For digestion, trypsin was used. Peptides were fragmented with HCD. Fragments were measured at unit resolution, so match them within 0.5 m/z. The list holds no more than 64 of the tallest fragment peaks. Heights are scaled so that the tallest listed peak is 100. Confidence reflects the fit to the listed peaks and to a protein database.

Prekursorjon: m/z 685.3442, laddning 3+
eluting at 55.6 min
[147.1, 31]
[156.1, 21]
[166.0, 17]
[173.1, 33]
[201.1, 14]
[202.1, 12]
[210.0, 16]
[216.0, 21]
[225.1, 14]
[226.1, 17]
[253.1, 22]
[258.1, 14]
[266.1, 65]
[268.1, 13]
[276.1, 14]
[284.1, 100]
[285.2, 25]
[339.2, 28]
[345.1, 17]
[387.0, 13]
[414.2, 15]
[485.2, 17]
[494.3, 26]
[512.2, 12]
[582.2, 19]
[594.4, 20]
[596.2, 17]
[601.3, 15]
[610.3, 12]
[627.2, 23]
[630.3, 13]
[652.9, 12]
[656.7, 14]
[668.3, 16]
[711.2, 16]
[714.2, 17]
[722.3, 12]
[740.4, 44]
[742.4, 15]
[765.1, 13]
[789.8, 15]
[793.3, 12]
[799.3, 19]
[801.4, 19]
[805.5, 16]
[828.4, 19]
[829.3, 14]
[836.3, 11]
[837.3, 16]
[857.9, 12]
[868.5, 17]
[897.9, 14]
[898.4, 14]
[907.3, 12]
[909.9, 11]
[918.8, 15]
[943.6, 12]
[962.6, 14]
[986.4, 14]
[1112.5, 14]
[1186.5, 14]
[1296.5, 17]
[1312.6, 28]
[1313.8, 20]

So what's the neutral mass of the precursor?
Using (m/z − 1.00728) × 3, the mass is 2053.011 Da.

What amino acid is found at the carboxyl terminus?
Residue: lysine (K).

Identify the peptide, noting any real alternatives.
LSQEFHSLEDKLDLDHK, probability 99%

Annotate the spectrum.
147.1  y1
284.1  y2
512.2  y4
627.2  y5
740.4  y6
868.5  y7
1112.5  y9
1312.6  y11
656.7  y11^2
201.1  b2
742.4  b6
1186.5  b10
828.4  b14^2
266.1  y2-18
494.3  y4-18
722.3  y6-18
173.1  a2
801.4  a7